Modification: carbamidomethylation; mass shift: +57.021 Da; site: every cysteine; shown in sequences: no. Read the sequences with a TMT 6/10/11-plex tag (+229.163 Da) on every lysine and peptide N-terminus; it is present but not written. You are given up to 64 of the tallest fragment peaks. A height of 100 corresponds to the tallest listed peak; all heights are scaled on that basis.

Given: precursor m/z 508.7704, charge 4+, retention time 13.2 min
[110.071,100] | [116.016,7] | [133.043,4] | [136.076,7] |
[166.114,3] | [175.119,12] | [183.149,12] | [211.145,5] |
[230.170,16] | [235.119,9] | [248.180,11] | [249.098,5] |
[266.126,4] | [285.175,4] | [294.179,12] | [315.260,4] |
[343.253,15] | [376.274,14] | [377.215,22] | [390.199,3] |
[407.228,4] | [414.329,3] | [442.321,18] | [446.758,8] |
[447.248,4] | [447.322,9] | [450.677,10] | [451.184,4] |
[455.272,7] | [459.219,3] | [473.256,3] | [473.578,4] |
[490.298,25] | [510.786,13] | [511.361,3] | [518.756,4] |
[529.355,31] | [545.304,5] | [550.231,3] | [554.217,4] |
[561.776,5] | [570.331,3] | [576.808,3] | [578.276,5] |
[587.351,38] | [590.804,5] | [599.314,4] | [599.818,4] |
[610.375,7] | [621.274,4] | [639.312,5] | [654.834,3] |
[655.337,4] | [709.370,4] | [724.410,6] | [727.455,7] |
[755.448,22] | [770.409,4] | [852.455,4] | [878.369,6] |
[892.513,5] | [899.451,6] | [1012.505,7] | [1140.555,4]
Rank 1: LVSPEHQCQHPLTTR (high)
Formula: C84[13C]4H143N26[15N]O26S; Monoisotopic mass: 2031.0523 Da; Mass error: +0.1 ppm; Explained intensity: 72%; Cleavages seen: 12 of 14; Source protein: Latent-transforming growth factor beta-binding protein 3 (LTBP3, Q9NS15); Position in protein: 408-422; Protein's organism: Homo sapiens; Precursor neutral mass: 2031.052 Da
Explained peaks: 110.071 is H immonium, 133.043 is C(cam) immonium, 175.119 is y1, 183.149 is PL-CO internal, 211.145 is PL internal, 230.170 is intact tag, 235.119 is HP internal, 266.126 is HQ internal, 285.175 is y5-H2O++, 294.179 is y5++, 315.260 is a1, 343.253 is b1, 377.215 is y3, 414.329 is a2, 442.321 is b2, 446.758 is b6++, 490.298 is y4, 510.786 is b7++, 529.355 is b3, 554.217 is HQCQ internal, 561.776 is y9-H2O++, 570.331 is y5-NH3, 587.351 is y5, 590.804 is b8++, 639.312 is y10++, 654.834 is b9++, 655.337 is b9++ isotope, 724.410 is y6, 727.455 is a5, 755.448 is b5, 892.513 is b6, 1012.505 is y8, 1140.555 is y9

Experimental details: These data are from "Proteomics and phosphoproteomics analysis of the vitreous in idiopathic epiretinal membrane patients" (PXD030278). Species sampled: Homo sapiens. Sample conditions: material: vitreous humor. Protease: trypsin. Fragmentation: HCD; instrument: Orbitrap Exploris 480.